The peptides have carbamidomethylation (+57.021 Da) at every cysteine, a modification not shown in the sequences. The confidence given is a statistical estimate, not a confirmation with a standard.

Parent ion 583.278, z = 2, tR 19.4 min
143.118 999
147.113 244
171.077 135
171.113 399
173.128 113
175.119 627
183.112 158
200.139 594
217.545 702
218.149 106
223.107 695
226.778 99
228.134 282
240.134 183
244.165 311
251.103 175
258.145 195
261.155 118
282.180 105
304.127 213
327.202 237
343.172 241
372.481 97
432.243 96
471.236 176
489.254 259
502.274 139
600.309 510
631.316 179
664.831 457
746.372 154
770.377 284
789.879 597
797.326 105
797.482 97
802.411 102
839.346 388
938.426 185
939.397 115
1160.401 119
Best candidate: NLVYDNADNK (90%)
Mods: none
Molecular formula: C49H76N14O19
Explained intensity: 19%
Bond coverage: 4 of 9
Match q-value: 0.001
Protein match: Plakophilin-3 (PKP3, Q08DQ0)
Position in protein: 384-393
Protein's organism: Bos taurus
Neutral mass: 1164.541 Da
Fragment annotation: 147.11 -> y1 | 200.14 -> a2 | 228.13 -> b2 | 261.16 -> y2 | 327.20 -> b3 | 839.35 -> y7 | 938.43 -> y8

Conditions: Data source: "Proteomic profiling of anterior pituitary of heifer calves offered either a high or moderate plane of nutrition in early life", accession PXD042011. Biological source: Bos taurus. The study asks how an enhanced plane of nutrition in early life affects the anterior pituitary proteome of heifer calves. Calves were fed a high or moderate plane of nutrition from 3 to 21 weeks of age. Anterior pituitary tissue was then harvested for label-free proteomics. Conditions of this sample: material: anterior pituitary; time: 21 weeks of age. Digestion: trypsin. Fragmentation by HCD; spectra measured on Q Exactive HF.